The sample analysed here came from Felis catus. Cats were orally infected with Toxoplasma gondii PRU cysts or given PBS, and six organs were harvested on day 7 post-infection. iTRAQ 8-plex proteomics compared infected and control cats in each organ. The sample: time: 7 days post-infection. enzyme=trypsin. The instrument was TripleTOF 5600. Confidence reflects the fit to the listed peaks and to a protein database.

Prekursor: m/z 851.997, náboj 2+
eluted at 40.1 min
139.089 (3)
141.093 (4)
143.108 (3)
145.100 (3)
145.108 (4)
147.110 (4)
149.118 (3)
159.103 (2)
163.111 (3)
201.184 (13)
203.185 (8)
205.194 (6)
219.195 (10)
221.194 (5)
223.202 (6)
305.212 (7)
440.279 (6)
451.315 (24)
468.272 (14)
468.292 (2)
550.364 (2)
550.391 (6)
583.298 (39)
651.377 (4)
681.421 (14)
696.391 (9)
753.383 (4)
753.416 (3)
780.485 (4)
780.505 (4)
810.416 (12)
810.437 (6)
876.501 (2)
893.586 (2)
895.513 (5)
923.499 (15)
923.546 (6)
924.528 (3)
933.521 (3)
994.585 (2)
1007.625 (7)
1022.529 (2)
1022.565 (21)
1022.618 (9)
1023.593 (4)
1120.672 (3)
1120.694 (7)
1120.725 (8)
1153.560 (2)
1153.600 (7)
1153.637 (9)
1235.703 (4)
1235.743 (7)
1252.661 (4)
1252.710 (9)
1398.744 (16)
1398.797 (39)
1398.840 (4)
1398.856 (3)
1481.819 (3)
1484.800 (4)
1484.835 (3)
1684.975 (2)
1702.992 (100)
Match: (itraq8)-YDLGGLVMVK(itraq8) [0.99]
PTMs: an iTRAQ 8-plex tag on the N-terminus and an iTRAQ 8-plex tag on K10
Calculated mass: 1701.9949 Da
Share of listed intensity explained: 38%
Cleavages seen: 9 of 9
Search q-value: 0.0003
Protein: Nicotinate-nucleotide pyrophosphorylase [carboxylating] (QPRT, A0ABI8AAB2)
Position in protein: 167-176
Precursor neutral mass: 1701.979 Da
Order not fixed by the main ion series: none
Ions assigned:
| m/z | ion |
|---|---|
| 305.212 | tag ion |
| 440.279 | a1 |
| 451.315 | y1 |
| 468.272 | b1 |
| 550.391 | y2 |
| 583.298 | b2 |
| 681.421 | y3 |
| 696.391 | b3 |
| 753.416 | b4 |
| 780.505 | y4 |
| 810.437 | b5 |
| 893.586 | y5 |
| 923.499 | b6 |
| 1007.625 | y7 |
| 1022.565 | b7 |
| 1120.694 | y8 |
| 1153.637 | b8 |
| 1235.743 | y9 |
| 1252.710 | b9 |